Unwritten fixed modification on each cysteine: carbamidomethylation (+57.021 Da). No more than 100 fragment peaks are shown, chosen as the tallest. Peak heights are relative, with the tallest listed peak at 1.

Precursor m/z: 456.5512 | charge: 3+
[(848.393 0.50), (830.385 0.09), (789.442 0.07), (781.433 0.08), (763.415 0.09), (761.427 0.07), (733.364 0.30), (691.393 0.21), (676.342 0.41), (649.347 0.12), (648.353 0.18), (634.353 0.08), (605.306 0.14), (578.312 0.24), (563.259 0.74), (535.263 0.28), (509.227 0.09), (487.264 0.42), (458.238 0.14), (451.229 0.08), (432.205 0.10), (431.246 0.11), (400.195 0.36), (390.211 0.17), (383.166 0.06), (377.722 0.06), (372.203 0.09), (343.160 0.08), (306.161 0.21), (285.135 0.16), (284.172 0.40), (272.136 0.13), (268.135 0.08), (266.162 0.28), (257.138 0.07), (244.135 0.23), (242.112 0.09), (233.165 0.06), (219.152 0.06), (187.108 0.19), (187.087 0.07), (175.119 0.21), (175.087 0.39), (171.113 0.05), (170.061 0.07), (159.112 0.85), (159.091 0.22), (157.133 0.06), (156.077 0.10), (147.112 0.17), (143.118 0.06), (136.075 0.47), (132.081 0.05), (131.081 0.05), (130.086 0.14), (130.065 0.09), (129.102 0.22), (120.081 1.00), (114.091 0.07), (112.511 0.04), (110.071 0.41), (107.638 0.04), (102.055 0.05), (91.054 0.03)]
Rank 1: SVFWDGAFSSHK
ID confidence: very strong
Formula: C64H86N16O18
Calculated monoisotopic mass: 1366.6306 Da
Explained intensity: 45%
Bonds covered: 8 of 11
From protein: PhoD-like phosphatase metallophosphatase domain-containing protein (TGME49_252380, S8GTI2)
Protein positions: 261-272
Taxon: Toxoplasma gondii
Neutral mass: 1366.632 Da
Order not shown by the fragments: S1-V2, F3-W4
Annotated peaks:
- Imm-H, 110.071
- Imm-F, 120.081
- y1-H2O, 129.102
- y1-NH3, 130.086
- y1, 147.112
- Imm-W, 159.091
- a2, 159.112
- b2, 187.108
- y2-H2O, 266.162
- y2, 284.172
- y4, 458.238
- y9-NH3^2+, 509.227
- y5, 605.306
- y6, 676.342
- y7, 733.364
- y8-H2O, 830.385
- y8, 848.393

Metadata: The material is from Toxoplasma gondii ME49. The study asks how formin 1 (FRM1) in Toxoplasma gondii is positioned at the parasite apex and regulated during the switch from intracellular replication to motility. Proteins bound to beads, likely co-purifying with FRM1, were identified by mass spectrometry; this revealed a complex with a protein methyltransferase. Recorded for this sample: strain: ME49; extract: in-gel tryptic digest. Proteolysis: trypsin. Analysis was carried out on Orbitrap Eclipse.